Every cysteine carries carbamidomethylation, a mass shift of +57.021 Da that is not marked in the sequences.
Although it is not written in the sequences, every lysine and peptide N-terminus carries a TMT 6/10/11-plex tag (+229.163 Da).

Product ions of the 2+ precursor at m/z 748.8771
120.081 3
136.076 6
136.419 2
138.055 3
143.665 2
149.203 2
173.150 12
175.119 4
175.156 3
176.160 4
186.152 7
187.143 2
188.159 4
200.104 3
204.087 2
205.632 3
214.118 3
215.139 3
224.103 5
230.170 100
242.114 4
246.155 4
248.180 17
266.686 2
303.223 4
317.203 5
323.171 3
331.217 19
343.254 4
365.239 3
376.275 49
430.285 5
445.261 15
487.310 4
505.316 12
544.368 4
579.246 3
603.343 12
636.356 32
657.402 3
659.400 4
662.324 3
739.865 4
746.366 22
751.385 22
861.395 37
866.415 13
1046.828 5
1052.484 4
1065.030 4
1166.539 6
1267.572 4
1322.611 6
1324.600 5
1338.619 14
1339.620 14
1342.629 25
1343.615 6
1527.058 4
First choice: TNWDDMEK
Confidence: firm
Mods: only the fixed ones; Elemental formula: C59[13C]8H103N13[15N]2O21S; Precursor mass error: +0.9 ppm; Backbone bonds with an ion: 7 of 7; Measured neutral mass: 1495.740 Da; Residues the ladder does not order: none
Fragment ions: 376.275 y(1), 505.316 y(2), 636.356 y(3), 751.385 y(4), 866.415 y(5), 1052.484 y(6), 1166.539 y(7), 331.217 b(1), 445.261 b(2), 746.366 b(4), 861.395 b(5), 487.310 y(2)-18, 303.223 a(1), 603.343 a(3), 739.865 precursor-18^2+, 230.170 whole tag

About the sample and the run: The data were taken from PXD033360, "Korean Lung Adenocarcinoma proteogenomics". Sample from Homo sapiens. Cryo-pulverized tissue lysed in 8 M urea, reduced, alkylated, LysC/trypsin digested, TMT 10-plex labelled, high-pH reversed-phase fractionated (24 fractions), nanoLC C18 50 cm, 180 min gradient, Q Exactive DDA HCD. Recorded for this sample: material: lung tissue; clinical group: never-smoker lung adenocarcinoma without EGFR or ALK alteration; extract: tryptic peptides, high-pH reversed-phase fraction, global proteome; fraction: 6. Protease: trypsin. Fragmentation by HCD; spectra measured on Q Exactive.